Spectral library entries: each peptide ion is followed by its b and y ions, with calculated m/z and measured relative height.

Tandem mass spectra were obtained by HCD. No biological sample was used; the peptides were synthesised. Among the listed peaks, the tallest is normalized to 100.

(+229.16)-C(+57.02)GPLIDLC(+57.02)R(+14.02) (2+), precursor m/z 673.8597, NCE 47
189.13;100% = y(1)
349.17;11% = y(2)
390.20;60% = b(1)
447.22;76% = b(2)
462.25;84% = y(3)
544.28;10% = b(3)
577.28;8% = y(4)
657.36;52% = b(4)
690.36;4% = y(5)
770.44;8% = b(5)
803.44;2% = y(6)
885.47;34% = b(6)
900.50;3% = y(7)
957.52;4% = y(8)

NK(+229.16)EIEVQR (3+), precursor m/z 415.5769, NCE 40
175.12;100% = y(1)
301.18;3% = b(3) 2+
303.18;12% = y(2)
402.25;26% = y(3)
472.31;47% = b(2)
531.29;39% = y(4)
565.84;2% = y(7) 2+
601.35;20% = b(3)
644.37;11% = y(5)
773.42;6% = y(6)

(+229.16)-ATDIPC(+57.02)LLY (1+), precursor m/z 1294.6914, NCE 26
301.21;3% = b(1)
402.26;4% = b(2)
517.28;60% = b(3)
630.37;100% = b(4)
665.33;14% = y(5)
727.42;4% = b(5)
778.42;3% = y(6)
887.45;12% = b(6)
1000.53;35% = b(7)
1113.62;50% = b(8)